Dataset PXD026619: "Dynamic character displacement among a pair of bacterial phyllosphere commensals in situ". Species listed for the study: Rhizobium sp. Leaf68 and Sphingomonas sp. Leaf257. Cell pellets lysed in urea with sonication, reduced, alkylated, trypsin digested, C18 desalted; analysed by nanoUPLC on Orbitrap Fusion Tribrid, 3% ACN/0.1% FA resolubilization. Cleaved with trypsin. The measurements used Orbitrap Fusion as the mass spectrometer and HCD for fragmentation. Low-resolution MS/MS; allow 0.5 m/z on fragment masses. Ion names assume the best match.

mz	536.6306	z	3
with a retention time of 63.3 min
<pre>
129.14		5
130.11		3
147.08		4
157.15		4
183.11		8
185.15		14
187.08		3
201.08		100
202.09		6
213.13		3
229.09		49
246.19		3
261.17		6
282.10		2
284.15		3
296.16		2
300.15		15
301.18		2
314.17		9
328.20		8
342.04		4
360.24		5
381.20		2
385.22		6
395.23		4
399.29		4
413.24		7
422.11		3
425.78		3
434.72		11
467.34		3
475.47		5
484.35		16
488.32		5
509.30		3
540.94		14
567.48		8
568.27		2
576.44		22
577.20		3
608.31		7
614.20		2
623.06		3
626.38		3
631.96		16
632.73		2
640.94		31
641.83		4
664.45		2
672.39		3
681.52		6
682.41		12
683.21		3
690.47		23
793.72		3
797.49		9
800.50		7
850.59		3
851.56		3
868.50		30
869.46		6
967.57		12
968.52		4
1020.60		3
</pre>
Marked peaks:
- 147.08: y1 +K
- 261.17: y2 +N
- 360.24: y3 +V
- 488.32: y4 +K
- 682.41: y6 +GH
- 797.49: y7 +D
- 399.29: y7²⁺
- 868.50: y8 +A
- 434.72: y8²⁺
- 967.57: y9 +V
- 484.35: y9²⁺
- 540.94: y10²⁺ +L
- 576.44: y11²⁺ +A
- 640.94: y12²⁺ +E
- 690.47: y13²⁺ +V
- 229.09: b2 +DL
- 328.20: b3 +V
- 129.14: y1-H2O
- 664.45: y6-H2O
- 567.48: y11-H2O²⁺
- 631.96: y12-H2O²⁺
- 201.08: a2
- 300.15: a3
- 683.21: y6 M+1
- 869.46: y8 M+1
- 968.52: y9 M+1
Top hit: DLVEALVADGHKVNK (confident, 99%)
Monoisotopic mass: 1606.8679 Da
Mass error: +1.3 ppm
Intensity explained: 73%
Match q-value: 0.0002
Precursor neutral mass: 1606.870 Da
Order not fixed by the main ion series: D1-L2, G10-H11